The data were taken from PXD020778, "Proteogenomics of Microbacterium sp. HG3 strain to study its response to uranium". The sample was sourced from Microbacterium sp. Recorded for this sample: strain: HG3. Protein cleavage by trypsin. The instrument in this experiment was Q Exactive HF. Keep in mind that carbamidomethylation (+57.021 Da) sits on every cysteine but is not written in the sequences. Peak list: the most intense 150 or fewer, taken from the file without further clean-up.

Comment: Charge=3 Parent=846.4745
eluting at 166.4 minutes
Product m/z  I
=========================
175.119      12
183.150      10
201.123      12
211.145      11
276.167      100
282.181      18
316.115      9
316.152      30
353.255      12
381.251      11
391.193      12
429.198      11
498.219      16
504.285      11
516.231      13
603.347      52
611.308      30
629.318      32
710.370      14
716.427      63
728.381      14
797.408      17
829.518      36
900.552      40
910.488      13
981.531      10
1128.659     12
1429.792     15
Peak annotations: y1 +R at 175.119, y2 +T at 276.167, y3 +D at 391.193, y5 +VI at 603.347, y6 +L at 716.427, y7 +I at 829.518, y8 +A at 900.552, y10 +DL at 1128.659, y13 +AET at 1429.792, b2 +SL at 201.123, b3 +D at 316.152, b5 +AE at 516.231, b6 +L at 629.318, b7 +V at 728.381, b5-H2O at 498.219, b6-H2O at 611.308, b7-H2O at 710.370, int(PL-CO) at 183.150, int(PL) at 211.145, int(PLA) at 282.181, int(DAE) at 316.115, int(VPLA) at 381.251, int(LDAE) at 429.198
Hits:
1) SLDAELVPLAVAETDLAILVIDTR | near certain, 99%
Formula: C113H193N27O38 | Monoisotopic mass: 2536.4000 Da | Intensity explained: 90% | Bond coverage: 14 of 23 | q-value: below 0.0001 | Residues whose order the peaks leave open: S1-L2, A4-E5, P8-V11, A12-T14, D15-L16, V20-I21